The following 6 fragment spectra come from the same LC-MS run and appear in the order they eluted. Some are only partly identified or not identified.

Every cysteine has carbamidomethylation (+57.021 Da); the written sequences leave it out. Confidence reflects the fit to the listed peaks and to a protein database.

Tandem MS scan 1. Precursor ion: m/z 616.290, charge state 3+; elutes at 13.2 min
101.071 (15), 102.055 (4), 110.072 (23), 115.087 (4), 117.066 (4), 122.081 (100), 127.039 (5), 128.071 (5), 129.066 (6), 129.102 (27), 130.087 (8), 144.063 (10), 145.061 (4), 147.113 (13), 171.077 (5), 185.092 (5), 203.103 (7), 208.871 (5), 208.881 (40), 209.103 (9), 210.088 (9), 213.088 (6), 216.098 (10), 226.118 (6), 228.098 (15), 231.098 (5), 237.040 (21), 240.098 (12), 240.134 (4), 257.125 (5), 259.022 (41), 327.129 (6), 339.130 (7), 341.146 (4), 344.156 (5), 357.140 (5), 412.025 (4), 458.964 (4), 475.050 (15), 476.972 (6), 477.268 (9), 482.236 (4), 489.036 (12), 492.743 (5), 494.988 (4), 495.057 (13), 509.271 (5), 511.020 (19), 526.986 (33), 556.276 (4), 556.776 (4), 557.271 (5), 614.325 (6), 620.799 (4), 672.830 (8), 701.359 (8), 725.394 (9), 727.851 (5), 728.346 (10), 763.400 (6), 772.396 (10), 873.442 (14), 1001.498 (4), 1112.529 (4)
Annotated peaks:
101.071 → immonium Q
102.055 → immonium E
110.072 → immonium H
117.066 → a2
129.102 → y1-H2O
130.087 → y1-NH3
145.061 → b2
147.113 → y1
228.098 → b3-H2O
344.156 → internal-QSQ
357.140 → b4-H2O
477.268 → y5
492.743 → y10-NH3²⁺
556.276 → y11-H2O²⁺
556.776 → y11-NH3²⁺
614.325 → y6
620.799 → y12-NH3²⁺
672.830 → y13²⁺
701.359 → y7
727.851 → y14-H2O²⁺
728.346 → y14-NH3²⁺
772.396 → y8
873.442 → y9
1001.498 → y10
1112.529 → y11-NH3
Matches:
* GSTEQSQQQTASHGSSVK - almost certain, 99%
Modified residues: none

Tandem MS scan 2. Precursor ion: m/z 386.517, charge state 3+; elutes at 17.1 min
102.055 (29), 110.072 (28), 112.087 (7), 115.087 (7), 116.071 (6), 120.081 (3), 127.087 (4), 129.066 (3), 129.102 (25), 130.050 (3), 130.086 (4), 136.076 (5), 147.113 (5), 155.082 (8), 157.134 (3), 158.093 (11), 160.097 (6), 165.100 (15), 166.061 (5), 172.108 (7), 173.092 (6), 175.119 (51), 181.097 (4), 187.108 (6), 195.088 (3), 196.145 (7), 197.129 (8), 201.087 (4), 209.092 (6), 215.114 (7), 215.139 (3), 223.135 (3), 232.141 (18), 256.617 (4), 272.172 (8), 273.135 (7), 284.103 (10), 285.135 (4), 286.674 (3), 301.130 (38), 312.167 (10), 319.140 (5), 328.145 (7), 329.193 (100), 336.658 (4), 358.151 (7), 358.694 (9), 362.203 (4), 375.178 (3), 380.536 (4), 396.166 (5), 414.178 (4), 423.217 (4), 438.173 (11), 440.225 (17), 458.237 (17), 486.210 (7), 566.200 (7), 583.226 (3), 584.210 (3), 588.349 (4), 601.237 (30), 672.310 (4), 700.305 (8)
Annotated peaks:
102.055 → immonium E
110.072 → immonium H
112.087 → immonium R-NH3
127.087 → internal-PG-CO
136.076 → immonium Y
155.082 → internal-PG
158.093 → y1-NH3
165.100 → y3²⁺
175.119 → y1
195.088 → internal-HG
215.114 → y2-NH3
232.141 → y2
273.135 → a2
301.130 → b2
312.167 → y3-NH3
329.193 → y3
358.151 → b3
438.173 → internal-HGQD
440.225 → y4-H2O
458.237 → y4
486.210 → b4
583.226 → b5-H2O
584.210 → b5-NH3
601.237 → b5
672.310 → a6
700.305 → b6
Matches:
* YHGQDVEPGR - almost certain, 99%
Modified residues: none

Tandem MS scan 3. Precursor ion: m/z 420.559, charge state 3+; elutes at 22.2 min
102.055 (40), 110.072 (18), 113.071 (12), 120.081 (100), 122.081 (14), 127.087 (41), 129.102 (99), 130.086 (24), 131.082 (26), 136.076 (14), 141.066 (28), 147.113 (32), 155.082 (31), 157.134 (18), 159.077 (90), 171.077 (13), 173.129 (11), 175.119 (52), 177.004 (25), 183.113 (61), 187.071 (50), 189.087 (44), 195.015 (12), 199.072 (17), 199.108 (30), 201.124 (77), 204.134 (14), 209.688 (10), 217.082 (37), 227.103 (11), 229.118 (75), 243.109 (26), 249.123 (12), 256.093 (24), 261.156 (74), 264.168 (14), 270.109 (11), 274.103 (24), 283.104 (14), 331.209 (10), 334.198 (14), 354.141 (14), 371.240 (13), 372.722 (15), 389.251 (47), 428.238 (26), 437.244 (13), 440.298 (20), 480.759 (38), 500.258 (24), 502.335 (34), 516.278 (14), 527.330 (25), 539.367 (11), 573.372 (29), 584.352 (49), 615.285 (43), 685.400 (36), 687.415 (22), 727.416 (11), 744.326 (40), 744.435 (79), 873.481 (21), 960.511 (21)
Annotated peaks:
102.055 → immonium E
129.102 → y1-H2O
130.086 → y1-NH3
131.082 → y3²⁺
147.113 → y1
201.124 → a2
204.134 → y2
229.118 → b2
243.109 → internal-GNA
256.093 → internal-DAS-H2O
261.156 → y3
274.103 → internal-DAS
371.240 → y4-H2O
372.722 → y8²⁺
389.251 → y4
428.238 → y9-H2O²⁺
437.244 → y9²⁺
480.759 → y10²⁺
500.258 → b10²⁺
502.335 → y5
516.278 → y11²⁺
573.372 → y6
687.415 → y7
727.416 → y8-NH3
744.435 → y8
873.481 → y9
960.511 → y10
Matches:
* LDASEGNALKGGK - almost certain, 99%
Modified residues: none
Probable co-eluting peptide: GPTGPVGVR, 2+, precursor 420.24. Ions: b2 155.082, y1 175.119, y3 331.209, y5 527.330, y6 584.352, y7 685.400

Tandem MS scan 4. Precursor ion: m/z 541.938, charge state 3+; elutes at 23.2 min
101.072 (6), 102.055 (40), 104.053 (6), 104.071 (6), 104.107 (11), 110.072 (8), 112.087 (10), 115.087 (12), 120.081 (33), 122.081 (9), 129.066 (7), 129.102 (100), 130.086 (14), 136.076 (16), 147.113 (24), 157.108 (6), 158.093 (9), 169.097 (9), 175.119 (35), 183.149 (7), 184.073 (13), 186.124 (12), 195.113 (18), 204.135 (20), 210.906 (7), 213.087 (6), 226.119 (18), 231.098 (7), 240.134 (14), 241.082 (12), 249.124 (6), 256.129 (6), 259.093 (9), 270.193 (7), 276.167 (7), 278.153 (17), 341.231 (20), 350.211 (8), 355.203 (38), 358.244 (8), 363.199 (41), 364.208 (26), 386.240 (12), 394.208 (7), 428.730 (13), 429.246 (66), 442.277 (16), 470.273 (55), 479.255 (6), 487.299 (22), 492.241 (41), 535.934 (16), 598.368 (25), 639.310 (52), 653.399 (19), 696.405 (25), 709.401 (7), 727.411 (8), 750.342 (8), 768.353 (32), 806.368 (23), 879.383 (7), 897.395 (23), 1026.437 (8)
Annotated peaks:
102.055 → immonium E
112.087 → immonium R-NH3
120.081 → immonium F
157.108 → y1-H2O
158.093 → y1-NH3
175.119 → y1
231.098 → internal-EE-CO
241.082 → internal-EE-H2O
259.093 → internal-EE
270.193 → b2
276.167 → y2
341.231 → b3
355.203 → b6-H2O²⁺
363.199 → y3
364.208 → b6²⁺
428.730 → b7²⁺
442.277 → a4
470.273 → b4
492.241 → y4
535.934 → p-H2O³⁺
598.368 → b5
639.310 → y5
709.401 → b6-H2O
727.411 → b6
750.342 → y6-H2O
768.353 → y6
879.383 → y7-H2O
897.395 → y7
1026.437 → y8
Matches:
* RLAEKEEEFESTR - about even, 50%
* RIAEKEEEFESTR - about even, 50%
The I/L forms fit the peaks equally well.
Probable co-eluting peptide: KGSLPAVPQGK, 2+, precursor 541.32. Ions: y1 147.113, b2 186.124, y2 204.135, b4 386.240, y4 429.246, b7 653.399, y7 696.405

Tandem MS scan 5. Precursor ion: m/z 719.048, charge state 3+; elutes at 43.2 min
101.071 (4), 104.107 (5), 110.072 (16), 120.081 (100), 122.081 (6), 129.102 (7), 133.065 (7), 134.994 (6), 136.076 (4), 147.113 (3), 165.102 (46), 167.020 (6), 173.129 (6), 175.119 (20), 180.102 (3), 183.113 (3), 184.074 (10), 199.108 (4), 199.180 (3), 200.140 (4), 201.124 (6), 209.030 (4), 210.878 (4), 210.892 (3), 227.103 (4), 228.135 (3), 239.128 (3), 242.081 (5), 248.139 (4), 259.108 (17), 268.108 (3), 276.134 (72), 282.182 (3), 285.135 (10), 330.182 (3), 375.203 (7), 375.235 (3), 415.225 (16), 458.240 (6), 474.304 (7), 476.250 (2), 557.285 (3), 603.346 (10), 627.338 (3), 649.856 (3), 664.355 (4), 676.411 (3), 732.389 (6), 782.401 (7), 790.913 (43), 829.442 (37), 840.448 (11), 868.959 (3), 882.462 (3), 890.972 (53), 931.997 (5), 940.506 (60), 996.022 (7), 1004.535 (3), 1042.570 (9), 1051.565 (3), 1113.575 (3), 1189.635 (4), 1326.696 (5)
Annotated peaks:
101.071 → immonium Q
110.072 → immonium H
120.081 → immonium F
173.129 → internal-VT-CO
175.119 → y1
183.113 → internal-VT-H2O
199.108 → internal-PE-CO
200.140 → internal-QV-CO
201.124 → internal-VT
227.103 → internal-PE
228.135 → internal-QV
248.139 → a2
259.108 → b2-NH3
276.134 → b2
285.135 → internal-FH
375.203 → b3
375.235 → y3
415.225 → y7²⁺
458.240 → b4-H2O
474.304 → y4
476.250 → b4
557.285 → y9²⁺
603.346 → y5
627.338 → y16³⁺
732.389 → y6
782.401 → y13-NH3²⁺
790.913 → y13²⁺
829.442 → y7
840.448 → y14²⁺
882.462 → y15-NH3²⁺
931.997 → y16-NH3²⁺
940.506 → y16²⁺
996.022 → y17-NH3²⁺
1004.535 → y17²⁺
1042.570 → b9
1113.575 → y9
1189.635 → b10
1326.696 → b11
Matches:
* FQVTVPVRDFHPEEVTVR - almost certain, 99%
Modified residues: none

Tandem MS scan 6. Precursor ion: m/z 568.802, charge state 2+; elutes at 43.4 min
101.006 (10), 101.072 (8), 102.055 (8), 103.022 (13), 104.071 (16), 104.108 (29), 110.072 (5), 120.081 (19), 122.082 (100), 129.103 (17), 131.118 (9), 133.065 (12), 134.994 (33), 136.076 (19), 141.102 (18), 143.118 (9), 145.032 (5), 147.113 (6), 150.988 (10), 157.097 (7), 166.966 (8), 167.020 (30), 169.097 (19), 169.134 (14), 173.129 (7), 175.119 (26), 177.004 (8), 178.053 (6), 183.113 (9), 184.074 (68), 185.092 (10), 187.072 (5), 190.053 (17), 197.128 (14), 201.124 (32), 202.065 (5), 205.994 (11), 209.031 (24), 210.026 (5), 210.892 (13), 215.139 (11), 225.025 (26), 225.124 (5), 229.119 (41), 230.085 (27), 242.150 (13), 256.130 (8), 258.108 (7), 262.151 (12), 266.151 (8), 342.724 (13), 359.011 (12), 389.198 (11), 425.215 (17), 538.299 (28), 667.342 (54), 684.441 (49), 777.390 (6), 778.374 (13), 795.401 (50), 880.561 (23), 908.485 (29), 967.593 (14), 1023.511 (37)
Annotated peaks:
101.072 → immonium Q
102.055 → immonium E
136.076 → immonium Y
175.119 → y1
201.124 → a2
229.119 → b2
262.151 → y2
389.198 → y6-H2O²⁺
425.215 → y3
538.299 → y4
667.342 → y5
777.390 → y6-H2O
778.374 → y6-NH3
795.401 → y6
908.485 → y7
1023.511 → y8
Matches:
* IDIQELYSR - almost certain, 99%
Modified residues: none

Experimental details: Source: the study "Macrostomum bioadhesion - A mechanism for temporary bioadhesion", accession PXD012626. The sample comes from Macrostomum lignano. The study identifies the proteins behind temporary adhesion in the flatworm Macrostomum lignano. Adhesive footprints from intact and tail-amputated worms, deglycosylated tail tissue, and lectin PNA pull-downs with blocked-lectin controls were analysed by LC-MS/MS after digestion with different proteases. Footprint, tail tissue or PNA pull-down proteins reduced (DTT), alkylated (iodoacetamide), digested with trypsin, chymotrypsin, V8, LysC or LysN, ZipTip C18 cleanup; nano-HPLC C18 column coupled to Q Exactive. Experimental condition: strain: DV1. Proteins were cut into peptides with trypsin. Measured on Q Exactive (HCD).